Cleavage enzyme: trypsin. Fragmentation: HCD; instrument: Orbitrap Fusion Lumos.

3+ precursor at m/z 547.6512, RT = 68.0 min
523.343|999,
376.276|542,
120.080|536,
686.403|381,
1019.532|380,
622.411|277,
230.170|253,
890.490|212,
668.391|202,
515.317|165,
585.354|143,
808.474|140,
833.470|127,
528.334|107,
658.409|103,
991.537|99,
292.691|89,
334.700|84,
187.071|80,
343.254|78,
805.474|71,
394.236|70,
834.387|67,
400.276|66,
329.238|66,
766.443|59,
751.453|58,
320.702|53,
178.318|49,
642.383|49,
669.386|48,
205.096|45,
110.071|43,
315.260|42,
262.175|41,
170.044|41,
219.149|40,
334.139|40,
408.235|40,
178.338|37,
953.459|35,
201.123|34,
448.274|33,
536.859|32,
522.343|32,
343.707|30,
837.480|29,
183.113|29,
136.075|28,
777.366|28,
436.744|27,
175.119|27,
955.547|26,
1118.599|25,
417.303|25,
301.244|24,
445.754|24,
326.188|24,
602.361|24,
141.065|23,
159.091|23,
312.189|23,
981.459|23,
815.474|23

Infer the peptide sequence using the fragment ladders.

Precursor m/z 547.6512, charge 3+, neutral mass 1639.932 Da.

y ladder as read from the C-terminus, with water plus a proton (19.018) as the base:
y1 376.276: +357.258 = K(+229.16)
y2 523.343: +147.067 = F
y3 622.411: +99.068 = V
y4 751.453: +129.042 = E
y5 808.474: +57.021 = G
y6 955.547: +147.073 = F
MH+ - last y ion: 685.39 = a gap of unknown composition

b ions read from the N-terminal end; the starting point is a proton (1.007):
b1 343.254: +342.247 = L/I with the terminal +229.16
b2 400.276: +57.022 = G
b3 528.334: +128.058 = Q
b4 585.354: +57.020 = G
b5 686.403: +101.049 = T
b6 833.470: +147.067 = F
b7 890.490: +57.020 = G
b8 1019.532: +129.042 = E
b9 1118.599: +99.067 = V
Remaining mass between the last b ion and MH+ - H2O: 504.33 = perhaps F + K(+229.16) (order unknown)

The matching peptide is (+229.16)-IGQGTFGEVFK(+229.16); 1639.934 Da is its calculated mass. The mass differences alone cannot distinguish L from I.

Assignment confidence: 99%
Peaks accounted for:
- 523.343: y2+
- 376.276: y1+
- 120.080: F immonium
- 686.403: b5+
- 1019.532: b8+
- 622.411: y3+
- 230.170: cleaved tag
- 890.490: b7+
- 668.391: b5-H2O+
- 585.354: b4+
- 808.474: y5+
- 833.470: b6+
- 528.334: b3+
- 658.409: a5+
- 991.537: a8+
- 187.071: internal GE
- 343.254: b1+
- 805.474: a6+
- 400.276: b2+
- 751.453: y4+
- 205.096: internal FG
- 315.260: a1+
- 262.175: y2++
- 334.139: internal FGE
- 955.547: y6+
- 1118.599: b9+